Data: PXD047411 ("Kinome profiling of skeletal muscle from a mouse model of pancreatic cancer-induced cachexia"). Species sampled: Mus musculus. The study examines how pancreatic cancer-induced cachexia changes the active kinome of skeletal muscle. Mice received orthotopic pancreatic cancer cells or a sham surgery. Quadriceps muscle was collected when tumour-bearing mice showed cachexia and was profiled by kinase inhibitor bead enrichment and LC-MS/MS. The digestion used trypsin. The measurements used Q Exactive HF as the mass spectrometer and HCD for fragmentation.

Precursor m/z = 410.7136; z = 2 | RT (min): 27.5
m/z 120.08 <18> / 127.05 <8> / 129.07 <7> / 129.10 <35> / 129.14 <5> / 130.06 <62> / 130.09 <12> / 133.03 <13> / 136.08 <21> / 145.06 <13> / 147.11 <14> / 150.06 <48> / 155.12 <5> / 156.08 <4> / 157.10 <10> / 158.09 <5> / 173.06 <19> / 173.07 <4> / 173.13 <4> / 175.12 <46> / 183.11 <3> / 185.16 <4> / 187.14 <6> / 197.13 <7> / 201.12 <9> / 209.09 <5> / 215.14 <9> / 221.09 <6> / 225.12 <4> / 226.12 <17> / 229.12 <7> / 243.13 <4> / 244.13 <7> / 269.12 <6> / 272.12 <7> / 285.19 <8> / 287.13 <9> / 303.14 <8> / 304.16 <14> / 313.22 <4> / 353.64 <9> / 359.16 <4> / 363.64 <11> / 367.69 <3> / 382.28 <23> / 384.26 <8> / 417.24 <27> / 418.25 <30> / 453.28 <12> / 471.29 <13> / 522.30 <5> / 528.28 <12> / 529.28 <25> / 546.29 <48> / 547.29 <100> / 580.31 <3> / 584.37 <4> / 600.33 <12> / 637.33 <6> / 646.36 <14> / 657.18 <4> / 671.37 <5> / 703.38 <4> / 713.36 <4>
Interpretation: no confident match
Observed mass: 819.413 Da